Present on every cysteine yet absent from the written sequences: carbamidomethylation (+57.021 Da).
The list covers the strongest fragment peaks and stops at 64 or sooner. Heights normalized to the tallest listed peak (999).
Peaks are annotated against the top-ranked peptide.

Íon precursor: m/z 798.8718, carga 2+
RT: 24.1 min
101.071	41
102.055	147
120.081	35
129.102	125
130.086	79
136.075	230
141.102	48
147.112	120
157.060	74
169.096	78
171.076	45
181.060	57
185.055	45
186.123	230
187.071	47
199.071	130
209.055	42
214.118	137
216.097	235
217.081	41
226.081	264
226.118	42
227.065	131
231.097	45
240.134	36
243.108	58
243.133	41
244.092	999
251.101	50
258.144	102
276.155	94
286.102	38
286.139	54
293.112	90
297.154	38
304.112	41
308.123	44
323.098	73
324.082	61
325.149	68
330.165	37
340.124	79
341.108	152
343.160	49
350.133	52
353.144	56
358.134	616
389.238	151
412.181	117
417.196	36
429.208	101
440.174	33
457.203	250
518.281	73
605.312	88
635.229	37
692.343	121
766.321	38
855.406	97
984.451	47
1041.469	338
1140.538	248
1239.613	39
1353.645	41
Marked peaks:
y1 147.112
y2 276.155
y3 389.238
y4 518.281
y5 605.312
y6 692.343
y7 855.406
y8 984.451
y9 1041.469
y10 1140.538
y11 1239.613
y12 1353.645
b2 244.092
b3 358.134
b4 457.203
y1-H2O 129.102
y1-NH3 130.086
y2-H2O 258.144
b2-H2O 226.081
b2-NH3 227.065
b3-H2O 340.124
b3-NH3 341.108
b4-NH3 440.174
a2 216.097
a4 429.208
internal NV-CO 186.123
internal GE 187.071
internal SE-H2O 199.071
internal NV 214.118
internal SE 217.081
internal EL 243.133
internal YS 251.101
internal SSE-H2O 286.102
internal VGE 286.139
internal EY 293.112
internal SSE 304.112
internal ENV-H2O 325.149
internal SEL 330.165
internal ENV 343.160
internal GEY 350.133
internal SSEL 417.196
Imm-E 102.055
Imm-Y 136.075
Proposed peptides:
* NENVVGEYSSELEK, firm, 99%
Elemental formula: C67H105N17O28
Matched intensity: 85%
Cleavages seen: 12 of 13
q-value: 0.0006
From protein: Fibrinogen beta chain (FGB, F6PH38)
Neutral mass: 1595.729 Da
Order not shown by the fragments: N1-E2

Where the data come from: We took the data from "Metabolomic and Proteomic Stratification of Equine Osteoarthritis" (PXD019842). Organism: Equus caballus. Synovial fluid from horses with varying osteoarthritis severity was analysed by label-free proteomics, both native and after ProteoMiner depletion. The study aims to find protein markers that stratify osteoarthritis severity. Conditions of this sample: material: synovial fluid; extract: ProteoMiner depleted. The proteins were cleaved with trypsin. MS/MS acquired on Q Exactive.